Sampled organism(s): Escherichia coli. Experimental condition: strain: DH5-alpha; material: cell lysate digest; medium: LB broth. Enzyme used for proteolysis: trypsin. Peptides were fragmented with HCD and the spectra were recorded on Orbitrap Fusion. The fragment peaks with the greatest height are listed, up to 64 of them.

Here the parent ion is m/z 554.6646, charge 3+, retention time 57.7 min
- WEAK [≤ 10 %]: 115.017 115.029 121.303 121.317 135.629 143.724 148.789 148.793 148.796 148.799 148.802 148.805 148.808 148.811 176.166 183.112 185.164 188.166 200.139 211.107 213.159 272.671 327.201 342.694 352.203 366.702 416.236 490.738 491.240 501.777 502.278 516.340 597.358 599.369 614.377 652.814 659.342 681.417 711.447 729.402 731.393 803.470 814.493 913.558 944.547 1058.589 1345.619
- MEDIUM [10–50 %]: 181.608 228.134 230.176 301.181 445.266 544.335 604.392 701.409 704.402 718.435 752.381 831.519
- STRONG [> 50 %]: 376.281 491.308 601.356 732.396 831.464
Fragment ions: 376.281 = y1 | 491.308 = y2 | 604.392 = y3 | 718.435 = y4 | 831.519 = y5 | 445.266 = b2 | 544.335 = b3 | 601.356 = b4 | 732.396 = b5 | 831.464 = b6 | 944.547 = b7 | 1058.589 = b8 | 701.409 = y4-NH3 | 814.493 = y5-NH3 | 913.558 = y6-NH3 | 516.340 = a3 | 704.402 = a5 | 803.470 = a6 | 185.164 = internal VL-CO | 213.159 = internal VL
Shortlist:
* (tmt)-SQVGMVLNLDK(tmt) (near certain, 99%)
PTMs: a TMT 6/10/11-plex tag on the N-terminus and a TMT 6/10/11-plex tag on K11; Calculated monoisotopic mass: 1660.9588 Da; Precursor error: +7.9 ppm; Explained intensity: 69%; Bond coverage: 9 of 10; Residues the ladder does not order: S1-Q2